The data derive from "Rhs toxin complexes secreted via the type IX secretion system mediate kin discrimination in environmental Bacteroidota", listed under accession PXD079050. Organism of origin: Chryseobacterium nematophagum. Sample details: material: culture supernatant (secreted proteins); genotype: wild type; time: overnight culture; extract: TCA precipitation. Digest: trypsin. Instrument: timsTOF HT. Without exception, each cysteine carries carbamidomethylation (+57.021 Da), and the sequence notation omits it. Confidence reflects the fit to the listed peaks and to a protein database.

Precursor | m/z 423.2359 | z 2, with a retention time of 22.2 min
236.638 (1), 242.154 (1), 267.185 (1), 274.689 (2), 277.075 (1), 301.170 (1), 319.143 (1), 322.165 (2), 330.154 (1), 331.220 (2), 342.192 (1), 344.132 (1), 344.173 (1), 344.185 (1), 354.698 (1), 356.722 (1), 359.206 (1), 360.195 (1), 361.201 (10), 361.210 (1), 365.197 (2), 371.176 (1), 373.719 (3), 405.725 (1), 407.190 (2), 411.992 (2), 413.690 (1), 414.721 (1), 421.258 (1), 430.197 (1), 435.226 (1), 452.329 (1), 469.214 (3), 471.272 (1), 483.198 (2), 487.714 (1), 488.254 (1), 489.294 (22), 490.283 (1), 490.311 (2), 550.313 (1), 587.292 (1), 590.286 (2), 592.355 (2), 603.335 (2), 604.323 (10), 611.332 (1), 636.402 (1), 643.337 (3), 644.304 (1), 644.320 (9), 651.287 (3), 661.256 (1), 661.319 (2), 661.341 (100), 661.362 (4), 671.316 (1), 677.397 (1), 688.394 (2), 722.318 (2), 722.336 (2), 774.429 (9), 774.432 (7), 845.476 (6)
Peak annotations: 361.20 [y2], 489.29 [y3], 604.32 [y4], 661.34 [y5], 774.43 [y6], 242.15 [b3], 344.17 [y2-NH3], 587.29 [y4-NH3], 643.34 [y5-H2O], 644.32 [y5-NH3], 322.17 [y5-H2O^2], 414.72 [p-NH3^2]
Best hit: AIGDKWR
Estimated probability: 99%
Modified residues: none
Elemental formula: C38H60N12O10
Calculated mass: 844.4555 Da
Share of listed intensity explained: 64%
Order not fixed by the main ion series: W6-R7